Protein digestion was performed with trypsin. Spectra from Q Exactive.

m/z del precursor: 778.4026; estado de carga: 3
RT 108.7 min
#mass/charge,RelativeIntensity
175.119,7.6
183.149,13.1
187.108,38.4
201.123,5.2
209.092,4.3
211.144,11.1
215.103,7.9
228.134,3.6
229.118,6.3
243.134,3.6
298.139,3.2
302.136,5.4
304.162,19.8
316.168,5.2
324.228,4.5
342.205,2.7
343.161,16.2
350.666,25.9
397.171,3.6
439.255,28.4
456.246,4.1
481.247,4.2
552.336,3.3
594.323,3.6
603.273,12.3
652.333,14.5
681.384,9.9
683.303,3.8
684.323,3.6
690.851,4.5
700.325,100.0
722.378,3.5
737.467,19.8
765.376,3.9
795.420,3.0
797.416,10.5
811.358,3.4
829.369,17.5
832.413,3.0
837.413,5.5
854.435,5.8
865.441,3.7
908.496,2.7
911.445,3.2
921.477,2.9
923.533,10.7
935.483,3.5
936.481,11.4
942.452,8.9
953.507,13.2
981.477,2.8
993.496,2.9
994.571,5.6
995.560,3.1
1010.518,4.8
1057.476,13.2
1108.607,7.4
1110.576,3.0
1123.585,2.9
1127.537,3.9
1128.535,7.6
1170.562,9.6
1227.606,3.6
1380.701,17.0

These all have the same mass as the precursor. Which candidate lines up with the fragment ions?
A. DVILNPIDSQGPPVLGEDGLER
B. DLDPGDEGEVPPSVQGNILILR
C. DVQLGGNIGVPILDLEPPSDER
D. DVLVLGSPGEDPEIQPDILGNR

The answer is C, DVQLGGNIGVPILDLEPPSDER. Per candidate, the matched b and y ions number 3 for A, 2 for B, 18 for C and 2 for D.

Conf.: 0.99
Labelled peaks: 175.119 y1 | 304.162 y2 | 603.273 y5 | 302.136 y5^2 | 700.325 y6 | 350.666 y6^2 | 829.369 y7 | 942.452 y8 | 1057.476 y9 | 1170.562 y10 | 1380.701 y12 | 690.851 y12^2 | 215.103 b2 | 343.161 b3 | 456.246 b4 | 797.416 b8 | 854.435 b9 | 953.507 b10 | 683.303 y6-NH3 | 811.358 y7-H2O | 837.413 b9-NH3 | 936.481 b10-NH3 | 187.108 a2 | 183.149 int. PI-CO | 201.123 int. LD-CO | 211.144 int. PI | 228.134 int. VQ | 229.118 int. LD | 243.134 int. LE | 324.228 int. PIL | 342.205 int. ILD | 397.171 int. PPSD | 439.255 int. PILD | 552.336 int. PILDL | 681.384 int. PILDLE